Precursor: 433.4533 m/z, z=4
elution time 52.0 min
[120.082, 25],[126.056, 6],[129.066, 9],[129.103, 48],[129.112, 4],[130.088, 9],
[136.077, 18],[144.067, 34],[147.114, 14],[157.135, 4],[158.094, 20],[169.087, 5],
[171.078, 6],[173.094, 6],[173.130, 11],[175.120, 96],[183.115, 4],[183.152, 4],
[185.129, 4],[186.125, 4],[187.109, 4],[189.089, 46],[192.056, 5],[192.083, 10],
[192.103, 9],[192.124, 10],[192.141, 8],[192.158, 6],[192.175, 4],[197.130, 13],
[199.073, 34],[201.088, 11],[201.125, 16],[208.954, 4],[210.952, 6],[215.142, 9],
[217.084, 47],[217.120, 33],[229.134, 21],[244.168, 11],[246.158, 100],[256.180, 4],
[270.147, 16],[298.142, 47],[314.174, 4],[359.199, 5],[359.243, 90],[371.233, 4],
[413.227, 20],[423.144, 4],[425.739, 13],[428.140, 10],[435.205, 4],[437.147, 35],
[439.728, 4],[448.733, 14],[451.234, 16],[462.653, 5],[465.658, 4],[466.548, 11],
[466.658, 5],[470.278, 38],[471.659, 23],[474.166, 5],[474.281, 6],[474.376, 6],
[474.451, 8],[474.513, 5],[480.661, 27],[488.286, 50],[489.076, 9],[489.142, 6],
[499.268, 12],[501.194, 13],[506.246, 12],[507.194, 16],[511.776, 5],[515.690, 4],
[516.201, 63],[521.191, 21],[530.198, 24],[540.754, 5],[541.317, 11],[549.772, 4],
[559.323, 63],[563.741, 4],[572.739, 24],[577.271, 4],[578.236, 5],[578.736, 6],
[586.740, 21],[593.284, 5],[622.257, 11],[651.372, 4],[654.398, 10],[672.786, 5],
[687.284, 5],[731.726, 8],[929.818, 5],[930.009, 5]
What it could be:
1. DTVETSSDSVIAEIAR and a potassium ion in place of a proton (+37.956 Da), position not fixed by the fragments | 90%
Taxon: Homo sapiens
Measured neutral mass: 1729.784 Da
Ion assignments: 157.135 internal-IA-CO; 158.094 y1-NH3; 173.094 internal-AE-CO; 173.130 internal-TV-CO; 175.120 y1; 183.115 internal-TV-H2O; 185.129 internal-IA; 187.109 internal-SV; 189.089 a2; 199.073 b2-H2O; 201.088 internal-AE; 201.125 internal-TV; 217.084 b2; 229.134 y2-NH3; 246.158 y2; 298.142 b3-H2O; 314.174 internal-IAE; 359.243 y3; 371.233 internal-SVIA; 470.278 y4-H2O; 488.286 y4; 506.246 y9^2+; 541.317 y5-H2O; 549.772 y10^2+; 559.323 y5; 593.284 y11^2+; 654.398 y6-H2O

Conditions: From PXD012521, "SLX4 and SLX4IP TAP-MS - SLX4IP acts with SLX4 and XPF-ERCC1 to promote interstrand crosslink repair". The biological source of the sample is Homo sapiens. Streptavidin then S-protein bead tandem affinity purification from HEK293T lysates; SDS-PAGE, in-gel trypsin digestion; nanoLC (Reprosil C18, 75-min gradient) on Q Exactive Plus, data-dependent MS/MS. Sample conditions: strain: HEK293T; material: cells; genotype: stable expression of C-terminal SFB-tagged SLX4IP; treatment: untreated; extract: tandem affinity purification (streptavidin and S-protein beads). Proteolytic enzyme: trypsin. Fragmentation = HCD.